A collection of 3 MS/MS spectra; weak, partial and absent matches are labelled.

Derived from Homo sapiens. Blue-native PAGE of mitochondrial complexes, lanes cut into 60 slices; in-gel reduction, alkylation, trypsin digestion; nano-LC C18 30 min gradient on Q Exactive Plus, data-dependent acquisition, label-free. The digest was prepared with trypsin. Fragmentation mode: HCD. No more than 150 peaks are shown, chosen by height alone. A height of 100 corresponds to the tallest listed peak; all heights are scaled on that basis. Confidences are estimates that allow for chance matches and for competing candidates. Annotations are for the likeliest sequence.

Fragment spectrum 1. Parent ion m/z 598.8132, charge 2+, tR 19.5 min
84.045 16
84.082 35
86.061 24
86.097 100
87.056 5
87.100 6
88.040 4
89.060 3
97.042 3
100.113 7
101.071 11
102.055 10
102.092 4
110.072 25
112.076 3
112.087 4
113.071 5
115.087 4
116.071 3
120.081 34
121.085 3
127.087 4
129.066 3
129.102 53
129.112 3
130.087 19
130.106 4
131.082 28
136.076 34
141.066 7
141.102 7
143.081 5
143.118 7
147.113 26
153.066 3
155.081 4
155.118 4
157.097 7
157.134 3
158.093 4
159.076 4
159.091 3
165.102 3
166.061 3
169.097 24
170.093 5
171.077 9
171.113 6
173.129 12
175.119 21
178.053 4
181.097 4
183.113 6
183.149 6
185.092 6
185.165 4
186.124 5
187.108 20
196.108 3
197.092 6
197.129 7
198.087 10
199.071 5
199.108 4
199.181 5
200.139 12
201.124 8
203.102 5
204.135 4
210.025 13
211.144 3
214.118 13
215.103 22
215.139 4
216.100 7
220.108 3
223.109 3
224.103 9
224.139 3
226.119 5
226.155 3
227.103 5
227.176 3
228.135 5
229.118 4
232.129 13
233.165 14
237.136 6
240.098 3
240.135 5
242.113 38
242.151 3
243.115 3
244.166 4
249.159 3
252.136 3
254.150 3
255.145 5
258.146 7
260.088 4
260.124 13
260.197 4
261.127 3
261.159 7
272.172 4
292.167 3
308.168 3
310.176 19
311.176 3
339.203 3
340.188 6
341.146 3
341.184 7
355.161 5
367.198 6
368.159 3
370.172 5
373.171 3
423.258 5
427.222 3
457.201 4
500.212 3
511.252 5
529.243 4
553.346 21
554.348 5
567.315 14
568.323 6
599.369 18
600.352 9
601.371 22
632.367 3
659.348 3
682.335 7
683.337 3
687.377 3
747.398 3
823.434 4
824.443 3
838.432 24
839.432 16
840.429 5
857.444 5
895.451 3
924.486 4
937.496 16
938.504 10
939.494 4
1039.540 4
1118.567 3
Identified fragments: y1 (147.113); y2 (310.176); y3 (423.258); y5 (567.315); y6 (682.335); y8 (838.432); y9 (937.496); b1 (159.076); b2 (260.124); y1-H2O (129.102); y1-NH3 (130.087); y2-H2O (292.167); b2-H2O (242.113); b3-H2O (341.184); a1 (131.082); a2 (232.129); internal TVG-H2O (240.135); internal TVG (258.146); internal DGS (260.088); internal DGSL (373.171); Imm-K-NH3 (84.082); Imm-L/I (86.097); Imm-D (88.040); Imm-Y (136.076); Imm-L/I 13C (87.100); y1-H2O 13C (130.106); b2-H2O 13C (243.115); b2 13C (261.127); y2 13C (311.176); y5 13C (568.323); y6 13C (683.337); y8 13C (839.432); y8 13C2 (840.429); y9 13C (938.504)
Putative peptide: [+57.0215]-TTVGVDGSLYK [0.75]

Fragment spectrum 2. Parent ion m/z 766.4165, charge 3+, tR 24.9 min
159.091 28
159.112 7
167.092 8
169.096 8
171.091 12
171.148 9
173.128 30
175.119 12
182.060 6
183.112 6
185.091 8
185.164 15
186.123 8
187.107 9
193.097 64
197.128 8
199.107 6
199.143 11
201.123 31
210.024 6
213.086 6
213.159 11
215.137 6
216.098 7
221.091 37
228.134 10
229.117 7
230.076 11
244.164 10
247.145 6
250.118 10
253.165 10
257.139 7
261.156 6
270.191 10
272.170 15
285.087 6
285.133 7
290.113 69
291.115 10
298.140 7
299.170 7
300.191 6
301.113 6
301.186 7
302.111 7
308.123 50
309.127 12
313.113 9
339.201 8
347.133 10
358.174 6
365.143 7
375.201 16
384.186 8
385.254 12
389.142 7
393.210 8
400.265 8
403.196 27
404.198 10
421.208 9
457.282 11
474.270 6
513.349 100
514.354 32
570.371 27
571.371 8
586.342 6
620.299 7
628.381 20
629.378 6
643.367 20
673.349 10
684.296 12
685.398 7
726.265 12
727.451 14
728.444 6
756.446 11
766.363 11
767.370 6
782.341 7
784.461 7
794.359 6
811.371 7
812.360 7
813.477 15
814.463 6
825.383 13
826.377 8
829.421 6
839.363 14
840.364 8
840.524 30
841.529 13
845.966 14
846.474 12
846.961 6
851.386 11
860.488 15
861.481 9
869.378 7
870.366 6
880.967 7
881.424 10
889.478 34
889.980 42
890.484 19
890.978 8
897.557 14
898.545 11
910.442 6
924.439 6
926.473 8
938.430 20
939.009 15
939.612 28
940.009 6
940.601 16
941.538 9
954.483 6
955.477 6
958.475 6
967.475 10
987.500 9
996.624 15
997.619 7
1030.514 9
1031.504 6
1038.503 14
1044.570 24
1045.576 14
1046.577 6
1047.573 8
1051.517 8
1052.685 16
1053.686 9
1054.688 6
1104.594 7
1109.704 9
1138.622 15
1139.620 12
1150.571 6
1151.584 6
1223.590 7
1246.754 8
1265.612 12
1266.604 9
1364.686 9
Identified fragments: y2 (244.164); y3 (400.265); y4 (513.349); y5 (628.381); y6 (727.451); y7 (840.524); y8 (939.612); y9 (1052.685); y10 (1246.754); y15^2+ (845.966); y16^2+ (889.478); y17^2+ (939.009); b2 (221.091); b3 (308.123); b4 (421.208); y16-NH3^2+ (880.967); b3-H2O (290.113); b4-H2O (403.196); a2 (193.097); a4 (393.210); internal GGT (216.098); internal SLV (300.191); b3-H2O 13C (291.115); b3 13C (309.127); b4-H2O 13C (404.198); y4 13C (514.354); y5 13C (629.378); y7 13C (841.529); y15^2+ 13C (846.474); y16^2+ 13C (889.980); y16^2+ 13C2 (890.484); y16^2+ 13C3 (890.978); y9 13C (1053.686); y9 13C2 (1054.688)
Putative peptide: GYSLVSGGTDNH[+57.0215]LVLVDLRPK [0.45] or GYSLVSGGTDNHLVLVD[+57.0215]LRPK [0.20]
Too few site-determining ions to place the modification firmly.

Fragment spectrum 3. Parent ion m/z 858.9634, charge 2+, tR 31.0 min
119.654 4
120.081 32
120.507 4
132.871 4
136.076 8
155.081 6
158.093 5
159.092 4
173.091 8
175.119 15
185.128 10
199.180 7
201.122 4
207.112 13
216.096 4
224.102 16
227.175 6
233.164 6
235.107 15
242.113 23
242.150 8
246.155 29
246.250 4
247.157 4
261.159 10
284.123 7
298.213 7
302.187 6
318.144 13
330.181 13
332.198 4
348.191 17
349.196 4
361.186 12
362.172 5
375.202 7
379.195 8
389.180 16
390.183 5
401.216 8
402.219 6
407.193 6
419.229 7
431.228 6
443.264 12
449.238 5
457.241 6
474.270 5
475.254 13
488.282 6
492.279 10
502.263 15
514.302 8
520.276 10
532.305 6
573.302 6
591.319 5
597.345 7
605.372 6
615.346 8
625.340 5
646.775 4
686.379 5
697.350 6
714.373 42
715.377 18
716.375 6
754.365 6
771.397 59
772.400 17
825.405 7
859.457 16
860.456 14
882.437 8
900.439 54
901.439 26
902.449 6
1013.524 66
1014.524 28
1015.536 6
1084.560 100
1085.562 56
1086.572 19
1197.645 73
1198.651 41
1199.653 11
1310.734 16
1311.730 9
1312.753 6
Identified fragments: y1 (175.119); y2 (246.155); y3 (375.202); y4 (488.282); y6 (714.373); y7 (900.439); y8 (1013.524); y9 (1084.560); y10 (1197.645); y11 (1310.734); b2 (173.091); b4 (407.193); b5 (520.276); y1-NH3 (158.093); y6-NH3 (697.350); y7-H2O (882.437); b2-H2O (155.081); b3-H2O (242.113); b4-H2O (389.180); b5-H2O (502.263); b6-H2O (615.346); b7-H2O (686.379); a4 (379.195); a5 (492.279); internal LA (185.128); internal LL-CO (199.180); internal SF-CO (207.112); internal LL (227.175); internal FL-CO (233.164); internal SF (235.107); internal FL (261.159); internal E[+57.0215]P (284.123); internal LLA (298.213); internal SFL-H2O (330.181); internal SFL (348.191); internal TSFL (449.238); Imm-F (120.081); y2 13C (247.157); internal SFL 13C (349.196); b4-H2O 13C (390.183); y6 13C (715.377); y6 13C2 (716.375); y7 13C (901.439); y7 13C2 (902.449); y8 13C (1014.524); y8 13C2 (1015.536); y9 13C (1085.562); y9 13C2 (1086.572); y10 13C (1198.651); y10 13C2 (1199.653); y11 13C (1311.730)
Putative peptide: ATSFLLALE[+57.0215]PELEAR [0.45] or ATSFLLALEPE[+57.0215]LEAR [0.25]
Too few site-determining ions to place the modification firmly.